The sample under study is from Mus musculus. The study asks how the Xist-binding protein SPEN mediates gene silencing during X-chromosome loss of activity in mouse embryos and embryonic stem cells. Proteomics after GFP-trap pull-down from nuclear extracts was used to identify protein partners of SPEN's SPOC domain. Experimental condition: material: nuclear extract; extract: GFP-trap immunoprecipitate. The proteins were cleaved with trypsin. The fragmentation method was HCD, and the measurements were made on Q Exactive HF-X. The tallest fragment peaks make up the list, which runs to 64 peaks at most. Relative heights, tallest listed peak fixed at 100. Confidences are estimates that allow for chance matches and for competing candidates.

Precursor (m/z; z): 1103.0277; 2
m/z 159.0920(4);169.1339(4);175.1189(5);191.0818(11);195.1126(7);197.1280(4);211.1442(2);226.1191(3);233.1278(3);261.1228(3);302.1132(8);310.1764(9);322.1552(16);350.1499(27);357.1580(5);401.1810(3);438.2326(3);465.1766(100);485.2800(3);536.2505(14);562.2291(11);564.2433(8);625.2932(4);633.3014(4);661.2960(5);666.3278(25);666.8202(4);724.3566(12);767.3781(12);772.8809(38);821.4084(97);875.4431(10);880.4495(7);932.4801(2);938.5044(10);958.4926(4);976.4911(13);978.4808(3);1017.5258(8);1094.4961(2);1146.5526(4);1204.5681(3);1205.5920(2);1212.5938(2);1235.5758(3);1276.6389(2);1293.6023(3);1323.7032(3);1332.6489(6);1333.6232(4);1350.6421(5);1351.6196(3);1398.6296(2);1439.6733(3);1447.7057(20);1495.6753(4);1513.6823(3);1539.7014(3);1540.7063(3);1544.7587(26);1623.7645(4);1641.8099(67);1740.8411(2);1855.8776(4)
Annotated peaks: 310.1764 = y2, 438.2326 = y3, 666.3278 = y5, 767.3781 = y6, 880.4495 = y7, 1017.5258 = y8, 1146.5526 = y9, 1350.6421 = y11, 1447.7057 = y12, 724.3566 = y12++, 1544.7587 = y13, 772.8809 = y13++, 1641.8099 = y14, 821.4084 = y14++, 1855.8776 = y16, 350.1499 = b2, 465.1766 = b3, 564.2433 = b4, 661.2960 = b5, 1332.6489 = y11-H2O, 1333.6232 = y11-NH3, 666.8202 = y11-H2O++, 322.1552 = a2, 536.2505 = a4, 633.3014 = a5, 169.1339 = int VP-CO, 195.1126 = int PP, 197.1280 = int VP, 302.1132 = int WD, 357.1580 = int PMQ, 401.1810 = int WDV, 625.2932 = int PPPGFE, 159.0920 = imm W
Sequences that fit:
1. YWDVPPPGFEHITPMQYK: 99%
Mods: none
Mass error: +0.3 ppm
Share of listed intensity explained: 81%
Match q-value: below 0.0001
Organism: Mus musculus
Order not fixed by the main ion series: Y1-W2, G8-F9, P14-M15, Y17-K18